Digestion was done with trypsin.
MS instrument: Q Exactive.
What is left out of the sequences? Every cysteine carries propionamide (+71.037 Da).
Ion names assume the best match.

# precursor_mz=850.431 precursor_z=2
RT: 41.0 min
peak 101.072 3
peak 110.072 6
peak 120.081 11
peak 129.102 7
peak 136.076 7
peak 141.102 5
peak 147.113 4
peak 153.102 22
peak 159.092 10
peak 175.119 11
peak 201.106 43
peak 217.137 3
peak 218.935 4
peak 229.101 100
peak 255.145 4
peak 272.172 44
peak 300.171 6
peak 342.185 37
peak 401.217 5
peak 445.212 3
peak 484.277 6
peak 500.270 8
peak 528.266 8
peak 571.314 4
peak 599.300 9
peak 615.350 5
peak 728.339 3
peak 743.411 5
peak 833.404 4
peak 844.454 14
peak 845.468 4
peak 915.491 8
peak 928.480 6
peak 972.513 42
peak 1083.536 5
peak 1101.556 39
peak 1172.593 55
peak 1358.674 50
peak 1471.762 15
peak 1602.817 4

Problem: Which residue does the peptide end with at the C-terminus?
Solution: Arginine (R)

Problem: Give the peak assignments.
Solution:
175.12: y1
272.17: y2
401.22: y3
615.35: y5
743.41: y6
844.45: y7
915.49: y8
972.51: y9
1101.56: y10
1172.59: y11
1358.67: y12
1471.76: y13
229.10: b2
342.19: b3
528.27: b4
599.30: b5
728.34: b6
255.15: y2-NH3
1083.54: y10-H2O
201.11: a2
500.27: a4
300.17: int IW
101.07: immonium Q
159.09: immonium W

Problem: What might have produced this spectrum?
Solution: PMIWAEGATQTLEPR
Est. probability: 99%